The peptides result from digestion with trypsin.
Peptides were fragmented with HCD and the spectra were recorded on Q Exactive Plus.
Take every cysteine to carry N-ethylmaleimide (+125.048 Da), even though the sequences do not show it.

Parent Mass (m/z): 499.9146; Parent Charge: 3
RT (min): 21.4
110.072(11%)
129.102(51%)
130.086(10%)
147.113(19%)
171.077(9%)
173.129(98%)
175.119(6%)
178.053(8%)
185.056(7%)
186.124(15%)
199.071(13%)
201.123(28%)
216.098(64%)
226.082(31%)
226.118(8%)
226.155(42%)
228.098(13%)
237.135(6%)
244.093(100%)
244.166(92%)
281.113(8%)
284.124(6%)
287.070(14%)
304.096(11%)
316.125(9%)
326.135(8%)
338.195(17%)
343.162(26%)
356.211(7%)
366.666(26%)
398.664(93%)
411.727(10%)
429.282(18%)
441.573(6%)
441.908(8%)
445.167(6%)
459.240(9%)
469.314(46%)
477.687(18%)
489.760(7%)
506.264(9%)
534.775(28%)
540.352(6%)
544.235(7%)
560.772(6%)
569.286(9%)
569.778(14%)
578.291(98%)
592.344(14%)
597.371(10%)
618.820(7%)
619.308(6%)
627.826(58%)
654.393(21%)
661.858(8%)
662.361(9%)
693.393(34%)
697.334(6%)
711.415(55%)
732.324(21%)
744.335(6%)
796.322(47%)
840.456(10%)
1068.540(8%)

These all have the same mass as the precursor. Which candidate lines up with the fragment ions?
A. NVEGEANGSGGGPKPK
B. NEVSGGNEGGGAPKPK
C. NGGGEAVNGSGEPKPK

B = NEVSGGNEGGGAPKPK.

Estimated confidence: near certain, 99%
Assignments: y1-H2O at 129.102 | y1-NH3 at 130.086 | y1 at 147.113 | a2 at 216.098 | b2-H2O at 226.082 | int. GAP at 226.118 | y2-H2O at 226.155 | b2 at 244.093 | y2 at 244.166 | int. SGGN at 316.125 | b3-NH3 at 326.135 | b3 at 343.162 | y8²⁺ at 356.211 | y9-H2O²⁺ at 411.727 | y4 at 469.314 | y11²⁺ at 506.264 | y12²⁺ at 534.775 | y5 at 540.352 | b6 at 544.235 | y13-H2O²⁺ at 569.286 | y13-NH3²⁺ at 569.778 | y13²⁺ at 578.291 | y6 at 597.371 | y14-H2O²⁺ at 618.820 | y14-NH3²⁺ at 619.308 | y14²⁺ at 627.826 | y7 at 654.393 | y8 at 711.415 | y9 at 840.456 | y12 at 1068.540